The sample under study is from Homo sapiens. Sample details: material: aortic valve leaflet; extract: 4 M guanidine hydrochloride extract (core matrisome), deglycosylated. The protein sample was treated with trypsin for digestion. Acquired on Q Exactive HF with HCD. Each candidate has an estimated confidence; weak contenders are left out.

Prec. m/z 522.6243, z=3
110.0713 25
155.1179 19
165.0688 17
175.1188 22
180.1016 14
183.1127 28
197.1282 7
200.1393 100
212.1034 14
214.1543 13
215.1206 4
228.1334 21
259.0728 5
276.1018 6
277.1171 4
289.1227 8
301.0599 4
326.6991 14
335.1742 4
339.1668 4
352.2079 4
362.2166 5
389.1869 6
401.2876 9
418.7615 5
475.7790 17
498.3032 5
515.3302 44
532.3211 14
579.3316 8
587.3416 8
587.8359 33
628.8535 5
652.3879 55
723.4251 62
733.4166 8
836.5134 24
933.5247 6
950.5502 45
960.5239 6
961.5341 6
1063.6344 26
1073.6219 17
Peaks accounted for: 175.1188 -> y1; 401.2876 -> y3; 515.3302 -> y4; 652.3879 -> y5; 326.6991 -> y5²⁺; 723.4251 -> y6; 362.2166 -> y6²⁺; 836.5134 -> y7; 418.7615 -> y7²⁺; 950.5502 -> y8; 475.7790 -> y8²⁺; 1063.6344 -> y9; 532.3211 -> y9²⁺; 228.1334 -> b2; 498.3032 -> y4-NH3; 933.5247 -> y8-NH3; 587.8359 -> y10-NH3²⁺; 200.1393 -> a2; 276.1018 -> internal M[Oxidation]Q; 389.1869 -> internal LM[Oxidation]Q; 110.0713 -> immonium H
Top candidate: NLM[Oxidation]QLNLAHNILR (99%)
Elemental formula: C67H116N22O19S; Backbone bonds with an ion: 9 of 12; From protein: Prolargin (PRELP, P51888); Location: 222-234; Neutral mass: 1564.851 Da